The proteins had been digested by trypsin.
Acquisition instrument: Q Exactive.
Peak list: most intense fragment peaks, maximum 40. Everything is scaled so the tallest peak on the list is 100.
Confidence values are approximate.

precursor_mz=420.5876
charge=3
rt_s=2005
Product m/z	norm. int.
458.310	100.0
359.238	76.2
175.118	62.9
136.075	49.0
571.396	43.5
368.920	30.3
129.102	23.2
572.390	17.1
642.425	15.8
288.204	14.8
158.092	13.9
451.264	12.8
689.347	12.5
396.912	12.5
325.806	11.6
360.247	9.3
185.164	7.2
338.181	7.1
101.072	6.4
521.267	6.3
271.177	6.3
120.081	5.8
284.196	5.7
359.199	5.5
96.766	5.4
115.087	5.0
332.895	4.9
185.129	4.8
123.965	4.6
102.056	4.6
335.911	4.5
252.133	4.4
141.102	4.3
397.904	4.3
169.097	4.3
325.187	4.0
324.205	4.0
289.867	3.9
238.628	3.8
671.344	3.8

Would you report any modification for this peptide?
None to report.

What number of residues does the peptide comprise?
11 amino acid residues.

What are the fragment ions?
  175.12 y1+ +R
  288.20 y2+ +L
  359.24 y3+ +A
  458.31 y4+ +V
  571.40 y5+ +L
  642.43 y6+ +A
  521.27 b4+
  451.26 b8++
  158.09 y1-NH3+
  271.18 y2-NH3+
  252.13 b4-H2O++
  671.34 b6-H2O+
  141.10 internal-PA-CO
  169.10 internal-PA
  185.13 internal-AL
  284.20 internal-ALV
  101.07 imm(Q)
  136.08 imm(Y)

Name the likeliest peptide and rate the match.
YKQTPALVALR 0.99

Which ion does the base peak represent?
m/z 458.310 is identified as y4+, representing the last 4 residues (VALR), charge 1+.

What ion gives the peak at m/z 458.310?
The peak at m/z 458.310 is assigned to y4+, which represents the last 4 residues (VALR), charge 1+.